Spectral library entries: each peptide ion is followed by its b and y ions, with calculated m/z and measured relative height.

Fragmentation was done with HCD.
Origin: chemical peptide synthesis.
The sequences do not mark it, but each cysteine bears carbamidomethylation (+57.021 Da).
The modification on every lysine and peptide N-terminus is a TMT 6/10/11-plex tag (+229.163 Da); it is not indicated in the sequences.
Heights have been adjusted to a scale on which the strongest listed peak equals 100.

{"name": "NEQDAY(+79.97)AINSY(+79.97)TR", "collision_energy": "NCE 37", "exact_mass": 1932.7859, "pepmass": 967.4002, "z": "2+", "mz_array": [175.119,276.167,344.213,473.256,519.196,601.314,606.228,716.341,720.271,787.378,833.355,904.392,1030.408,1101.445,1147.422,1214.529,1218.459,1328.572], "intensity_array": [56.0,16.0,47.0,53.0,10.0,24.0,27.0,100.0,33.0,27.0,22.0,25.0,22.0,23.0,6.0,10.0,34.0,8.0], "annotation": ["y1","y2","b1","b2","y3","b3","y4","b4","y5","b5","y6","y7","b6","b7","y8","b8","y9","b9"]}

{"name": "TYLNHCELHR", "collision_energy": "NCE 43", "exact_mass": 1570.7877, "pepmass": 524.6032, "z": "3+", "mz_array": [175.119,312.178,331.218,425.262,426.201,429.737,494.281,554.305,607.365,699.345,714.335,721.408,851.394,858.467,965.437], "intensity_array": [100.0,22.0,52.0,32.0,7.0,19.0,92.0,37.0,57.0,4.0,65.0,67.0,11.0,6.0,5.0], "annotation": ["y1","y2","b1","y3","y6^2","b5^2","b2","y4","b3","b9^2","y5","b4","y6","b5","y7"]}

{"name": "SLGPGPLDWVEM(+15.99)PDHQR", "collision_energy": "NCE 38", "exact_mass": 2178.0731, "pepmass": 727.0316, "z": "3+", "mz_array": [175.119,220.622,303.178,317.202,326.662,400.179,430.286,440.236,464.701,487.308,514.235,555.263,584.361,607.275,641.382,652.316,738.435,799.352,851.519,928.394,966.546,1027.463,1152.625,1213.542,1251.693,1328.569], "intensity_array": [12.0,2.0,10.0,12.0,9.0,5.0,22.0,64.0,2.0,53.0,1.0,5.0,4.0,1.0,100.0,46.0,1.0,9.0,11.0,15.0,56.0,5.0,5.0,2.0,1.0,1.0], "annotation": ["y1","y3^2","y2","b1","y5^2","y6^2","b2","y3","y7^2","b3","y8^2","y4","b4","y9^2","b5","y5","b6","y6","b7","y7","b8","y8","b9","y9","b10","y10"]}